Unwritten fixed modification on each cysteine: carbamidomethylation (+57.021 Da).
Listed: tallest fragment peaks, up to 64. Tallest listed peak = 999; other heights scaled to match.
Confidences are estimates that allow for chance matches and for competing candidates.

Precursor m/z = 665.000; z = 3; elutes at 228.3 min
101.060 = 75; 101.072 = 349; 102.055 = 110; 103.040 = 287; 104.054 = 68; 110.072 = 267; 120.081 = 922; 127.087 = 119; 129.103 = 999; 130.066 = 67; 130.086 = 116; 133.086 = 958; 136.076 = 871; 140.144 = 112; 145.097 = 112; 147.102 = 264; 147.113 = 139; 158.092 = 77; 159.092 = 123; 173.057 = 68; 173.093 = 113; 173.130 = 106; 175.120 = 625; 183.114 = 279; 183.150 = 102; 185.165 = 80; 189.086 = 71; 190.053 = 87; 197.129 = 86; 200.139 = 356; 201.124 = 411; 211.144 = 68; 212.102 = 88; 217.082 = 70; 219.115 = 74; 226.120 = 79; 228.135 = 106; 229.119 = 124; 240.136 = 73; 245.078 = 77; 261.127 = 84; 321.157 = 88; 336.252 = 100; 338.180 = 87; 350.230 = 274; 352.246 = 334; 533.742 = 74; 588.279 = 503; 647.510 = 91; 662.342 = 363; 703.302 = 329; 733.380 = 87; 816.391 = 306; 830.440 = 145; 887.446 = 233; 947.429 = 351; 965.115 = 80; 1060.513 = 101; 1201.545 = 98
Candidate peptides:
  TAQLTSLAM(ox)LMLDSYYR, probability 99%
PTMs: oxidation on M9 | Molecular formula: C87H141N21O28S2 | Monoisotopic mass: 1991.9696 Da | Share of listed intensity explained: 31% | Source protein: Phosphatidylinositol-3-phosphate phosphatase MTMR1 (MTMR1, Q13613) | Residues: 445-461 | Precursor neutral mass: 1991.978 Da
Explained peaks: immonium Y = 136.076, y1+ = 175.120, y4+ = 588.279, y7+ = 947.429, immonium Q = 101.072, y5+ = 703.302, y6+ = 816.391, b2+ = 173.093, a2+ = 145.097, y8+ = 1060.513, y2-NH3+ = 321.157, y2+ = 338.180, y1-NH3+ = 158.092, immonium M = 104.054

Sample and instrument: Source species: Homo sapiens. Conditions of this sample: material: primary fibroblasts; treatment: untreated control; extract: nuclear protein fraction; method: LC-MS/MS Q Exactive, data-dependent, label-free. Proteolysis: trypsin. The experiment used HCD for fragmentation.